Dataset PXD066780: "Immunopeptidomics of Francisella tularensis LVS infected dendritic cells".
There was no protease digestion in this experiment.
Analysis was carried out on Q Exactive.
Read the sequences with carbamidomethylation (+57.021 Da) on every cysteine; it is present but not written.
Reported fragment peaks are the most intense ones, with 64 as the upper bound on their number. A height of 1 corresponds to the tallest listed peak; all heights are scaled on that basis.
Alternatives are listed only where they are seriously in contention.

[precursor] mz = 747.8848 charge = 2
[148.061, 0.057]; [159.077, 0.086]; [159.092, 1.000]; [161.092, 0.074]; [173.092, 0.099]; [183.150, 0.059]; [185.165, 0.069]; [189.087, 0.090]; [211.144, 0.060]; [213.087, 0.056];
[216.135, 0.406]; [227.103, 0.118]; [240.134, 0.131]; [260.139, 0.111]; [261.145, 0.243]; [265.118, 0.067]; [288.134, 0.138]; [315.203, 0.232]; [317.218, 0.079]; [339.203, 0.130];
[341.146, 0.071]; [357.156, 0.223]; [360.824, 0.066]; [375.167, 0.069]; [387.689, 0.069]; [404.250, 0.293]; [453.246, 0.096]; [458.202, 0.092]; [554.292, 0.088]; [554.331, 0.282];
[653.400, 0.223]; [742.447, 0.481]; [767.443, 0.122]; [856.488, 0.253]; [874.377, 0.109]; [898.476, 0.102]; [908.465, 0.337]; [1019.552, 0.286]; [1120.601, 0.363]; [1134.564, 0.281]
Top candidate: TSWTYNPAAVSKVA, secure, 99%
Elemental formula: C68H103N17O21; Backbone bonds with an ion: 7 of 13; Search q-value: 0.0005; Species: Mus musculus; Observed mass: 1493.755 Da; Residues whose order the peaks leave open: T1-S2, P7-V10, K12-A14
Peak labels:
  159.092 imm. W
  161.092 a2
  189.087 b2
  216.135 int(SK)
  240.134 int(PAA)
  260.139 int(WT-CO)
  265.118 int(TY)
  288.134 int(WT)
  315.203 int(VSK)
  317.218 y3
  339.203 int(PAAV)
  357.156 b3-H2O
  375.167 b3
  404.250 y4
  458.202 b4-H2O
  554.331 int(PAAVSK)
  742.447 y8
  856.488 y9
  1019.552 y10
  1120.601 y11